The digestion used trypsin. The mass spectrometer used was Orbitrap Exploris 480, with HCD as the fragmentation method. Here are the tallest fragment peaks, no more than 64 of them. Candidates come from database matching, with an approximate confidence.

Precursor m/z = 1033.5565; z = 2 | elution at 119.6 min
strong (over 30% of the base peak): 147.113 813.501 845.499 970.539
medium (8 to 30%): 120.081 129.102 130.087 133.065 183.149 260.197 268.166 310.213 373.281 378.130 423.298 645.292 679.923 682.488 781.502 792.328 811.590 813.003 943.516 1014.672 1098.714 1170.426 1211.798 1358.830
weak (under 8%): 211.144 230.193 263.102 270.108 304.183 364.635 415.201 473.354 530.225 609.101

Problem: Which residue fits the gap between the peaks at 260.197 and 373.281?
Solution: The match is leucine or isoleucine (L/I): gap 113.084, residue mass 113.084.

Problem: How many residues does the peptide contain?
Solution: Residue count: 18.

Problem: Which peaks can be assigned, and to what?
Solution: 147.113 -> y1 +K; 260.197 -> y2 +L; 373.281 -> y3 +L; 682.488 -> y6 +PLV; 1014.672 -> y9 +GFK; 263.102 -> b2 +FD; 378.130 -> b3 +D; 645.292 -> b6 +PGL; 792.328 -> b7 +M(ox); 129.102 -> y1-18; 130.087 -> y1-17; 268.166 -> int(PGL); 270.108 -> int(DPG); 310.213 -> int(PLV); 415.201 -> int(PGLM(ox)); 423.298 -> int(PLVL); 120.081 -> imm(F)

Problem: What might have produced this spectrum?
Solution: FDDPGLM(ox)LM(ox)GFKPLVLLK, 0.99

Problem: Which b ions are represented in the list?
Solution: b2, b3, b6 and b7.

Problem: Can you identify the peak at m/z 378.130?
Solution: m/z 378.130 is assigned as b3, that is, the first 3 residues (FDD), charge 1+.